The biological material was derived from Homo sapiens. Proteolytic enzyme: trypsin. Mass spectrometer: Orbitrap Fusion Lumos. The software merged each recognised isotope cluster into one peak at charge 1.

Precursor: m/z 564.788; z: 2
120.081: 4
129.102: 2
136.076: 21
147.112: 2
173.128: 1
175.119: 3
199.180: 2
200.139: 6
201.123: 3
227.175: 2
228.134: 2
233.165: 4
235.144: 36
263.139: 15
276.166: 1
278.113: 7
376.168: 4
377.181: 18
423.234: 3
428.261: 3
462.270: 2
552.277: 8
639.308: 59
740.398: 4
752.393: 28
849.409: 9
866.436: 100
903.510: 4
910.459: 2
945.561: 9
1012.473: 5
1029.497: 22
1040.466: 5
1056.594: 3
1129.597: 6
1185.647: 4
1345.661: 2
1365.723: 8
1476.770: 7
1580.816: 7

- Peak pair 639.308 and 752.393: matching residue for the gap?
  Taking the difference yields 113.085, in agreement with leucine or isoleucine (L/I), residue mass 113.084.

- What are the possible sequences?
  #1 VYNISEFTR | secure, 99%

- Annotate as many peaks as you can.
  120.081 imm. F; 136.076 imm. Y; 173.128 internal IS-CO; 175.119 y1+; 200.139 internal NI-CO; 201.123 internal IS; 228.134 internal NI; 235.144 a2+; 263.139 b2+; 276.166 y2+; 278.113 internal YN; 377.181 b3+; 423.234 y3+; 552.277 y4+; 639.308 y5+; 752.393 y6+; 849.409 y7-NH3+; 866.436 y7+; 1012.473 y8-NH3+; 1029.497 y8+